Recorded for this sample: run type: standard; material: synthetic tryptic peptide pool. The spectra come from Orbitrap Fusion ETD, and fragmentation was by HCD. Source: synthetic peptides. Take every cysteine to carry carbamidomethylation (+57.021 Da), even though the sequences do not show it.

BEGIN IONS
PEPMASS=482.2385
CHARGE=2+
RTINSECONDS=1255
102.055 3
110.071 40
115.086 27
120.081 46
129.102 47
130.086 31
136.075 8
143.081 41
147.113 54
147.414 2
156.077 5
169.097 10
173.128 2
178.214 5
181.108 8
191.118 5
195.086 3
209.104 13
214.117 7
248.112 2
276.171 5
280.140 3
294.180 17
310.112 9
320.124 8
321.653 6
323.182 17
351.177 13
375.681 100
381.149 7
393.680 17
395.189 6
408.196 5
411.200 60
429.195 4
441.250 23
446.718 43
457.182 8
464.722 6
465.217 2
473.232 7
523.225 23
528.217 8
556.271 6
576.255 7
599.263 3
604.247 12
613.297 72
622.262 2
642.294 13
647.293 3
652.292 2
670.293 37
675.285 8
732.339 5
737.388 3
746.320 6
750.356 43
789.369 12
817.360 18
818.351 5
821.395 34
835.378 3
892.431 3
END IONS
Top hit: AAAHGDFFK
Reliability: confident
Other possibilities: none found
Calculated mass: 962.4610 Da
Matched intensity: 87%
Bonds covered: 8 of 8
Measured neutral mass: 962.462 Da
Cleavage: one end was not made by the enzyme
Residues the ladder does not order: none
Labelled peaks:
imm(H) 110.071
a2 115.086
imm(F) 120.081
y1-18 129.102
y1-17 130.086
b2 143.081
y1 147.113
int(AH-28) 181.108
int(HG) 195.086
int(AH) 209.104
b3 214.117
y2-18 276.171
int(AAH) 280.140
y2 294.180
int(HGD) 310.112
int(GDF) 320.124
a4 323.182
b4 351.177
y6(2+) 375.681
int(AHGD) 381.149
b5 408.196
y7(2+) 411.200
y3 441.250
y8(2+) 446.718
int(HGDF) 457.182
p-18(2+) 473.232
b6 523.225
y4 556.271
y5 613.297
a7 642.294
b7 670.293
y6-18 732.339
y6 750.356
a8 789.369
b8 817.360
b8 iso1 818.351
y7 821.395
y8 892.431